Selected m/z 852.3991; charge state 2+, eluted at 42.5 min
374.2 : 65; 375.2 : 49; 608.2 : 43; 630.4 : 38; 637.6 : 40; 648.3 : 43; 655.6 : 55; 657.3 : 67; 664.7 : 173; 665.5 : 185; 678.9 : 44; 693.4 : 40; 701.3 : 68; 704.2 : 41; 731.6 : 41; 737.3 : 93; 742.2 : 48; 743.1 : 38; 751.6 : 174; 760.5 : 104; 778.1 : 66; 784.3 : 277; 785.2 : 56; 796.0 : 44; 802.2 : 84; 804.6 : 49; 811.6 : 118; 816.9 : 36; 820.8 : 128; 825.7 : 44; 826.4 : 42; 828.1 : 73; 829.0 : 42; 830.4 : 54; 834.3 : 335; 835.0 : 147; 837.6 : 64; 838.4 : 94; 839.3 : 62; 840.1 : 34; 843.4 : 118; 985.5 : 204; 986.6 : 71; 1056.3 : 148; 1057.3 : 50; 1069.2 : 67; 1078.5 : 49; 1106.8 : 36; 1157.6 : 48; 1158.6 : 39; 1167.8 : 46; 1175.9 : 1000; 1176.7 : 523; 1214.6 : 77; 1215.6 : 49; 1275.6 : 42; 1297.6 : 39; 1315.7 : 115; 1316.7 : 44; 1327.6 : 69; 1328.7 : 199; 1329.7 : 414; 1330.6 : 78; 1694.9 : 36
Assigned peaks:
ion	m/z
y6+	737.3
y7+	838.4
y8+	985.5
y9+	1056.3
y10+	1157.6
y11+	1214.6
y12+	1315.7
y14++	760.5
y15++	796.0
b7+	648.3
y12-H2O+	1297.6
y14-H2O++	751.6
b7-H2O+	630.4
b8-H2O+	701.3
b11-H2O+	1078.5
parent-H2O++	843.4
y7+ isotope	839.3
y8+ isotope	986.6
y9+ isotope	1057.3
y10+ isotope	1158.6
y11+ isotope	1215.6
y12+ isotope	1316.7
Hits:
1. LAGM[+15.9949]TGTAFTEANEFK (near certain)
PTMs: oxidation on M4
Elemental formula: C74H114N18O26S
Mass error: -2.1 ppm
Share of listed intensity explained: 26%
Cleavages seen: 9 of 15
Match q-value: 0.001
Measured neutral mass: 1702.784 Da

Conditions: Sample details: run type: fraction series; organism: Methanosaeta and Candidatus Velamenicoccus archaeovorus (enrichment culture); material: cells; medium: methanogenic medium with limonene as carbon source; fraction: gel slice 02. Enzymatic digestion was performed using trypsin. The spectra come from LTQ Orbitrap Velos, and fragmentation was by CID. Expect fragment mass errors of up to 0.5 m/z.